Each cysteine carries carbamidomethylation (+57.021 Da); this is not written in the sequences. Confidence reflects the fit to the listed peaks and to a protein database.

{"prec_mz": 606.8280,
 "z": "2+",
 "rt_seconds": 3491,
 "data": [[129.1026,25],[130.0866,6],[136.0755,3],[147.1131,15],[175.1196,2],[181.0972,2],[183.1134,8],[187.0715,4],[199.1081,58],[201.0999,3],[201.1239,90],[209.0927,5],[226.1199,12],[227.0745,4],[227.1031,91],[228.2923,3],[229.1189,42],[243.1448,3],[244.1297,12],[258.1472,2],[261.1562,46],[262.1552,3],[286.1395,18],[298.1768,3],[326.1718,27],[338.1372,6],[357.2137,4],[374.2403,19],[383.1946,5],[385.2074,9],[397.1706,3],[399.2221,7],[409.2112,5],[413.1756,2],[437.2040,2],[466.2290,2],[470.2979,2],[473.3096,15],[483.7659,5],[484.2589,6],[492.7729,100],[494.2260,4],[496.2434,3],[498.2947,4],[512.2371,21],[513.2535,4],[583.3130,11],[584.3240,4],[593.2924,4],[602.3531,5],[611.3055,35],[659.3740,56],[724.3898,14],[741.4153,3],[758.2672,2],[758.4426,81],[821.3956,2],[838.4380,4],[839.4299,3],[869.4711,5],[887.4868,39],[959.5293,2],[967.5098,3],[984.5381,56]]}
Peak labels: y1+ +K at 147.1131, y2+ +N at 261.1562, y3+ +I at 374.2403, y4+ +V at 473.3096, y5+ +E at 602.3531, y6+ +G at 659.3740, y7+ +V at 758.4426, y8+ +E at 887.4868, y9+ +P at 984.5381, y9++ at 492.7729, b2+ +VE at 229.1189, b3+ +P at 326.1718, b6+ +EVG at 611.3055, y1-H2O+ at 129.1026, y1-NH3+ at 130.0866, y2-H2O+ at 243.1448, y2-NH3+ at 244.1297, y3-NH3+ at 357.2137, y7-NH3+ at 741.4153, y8-H2O+ at 869.4711, y9-NH3+ at 967.5098, y9-H2O++ at 483.7659, y9-NH3++ at 484.2589, b4-H2O+ at 437.2040, b6-H2O+ at 593.2924, a2+ at 201.1239, a3+ at 298.1768, a6+ at 583.3130, int(GE) at 187.0715, int(EP-CO) at 199.1081, int(EP-H2O) at 209.0927, int(EP) at 227.1031, int(EVG) at 286.1395, int(PEVG) at 383.1946, int(VGEV) at 385.2074, int(GEVI) at 399.2221, int(PEVGE) at 512.2371
Assignment: VEPEVGEVINK (99%)
Mods: none | Molecular formula: C53H89N13O19 | Error: +1.4 ppm | Share of listed intensity explained: 90% | Cleavages seen: 9 of 10 | Neutral mass: 1211.641 Da

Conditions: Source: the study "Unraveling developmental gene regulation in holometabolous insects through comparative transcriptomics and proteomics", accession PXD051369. Sample: Bombyx mori. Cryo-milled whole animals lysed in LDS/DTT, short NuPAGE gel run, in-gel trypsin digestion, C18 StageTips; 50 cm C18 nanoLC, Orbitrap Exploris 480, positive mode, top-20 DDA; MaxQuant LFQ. Experimental condition: material: whole animal; time: pupa, day 3 post-pupation; stage: pupa. Proteolytic enzyme: trypsin. Instrument: Orbitrap Exploris 480 (fragmentation by HCD).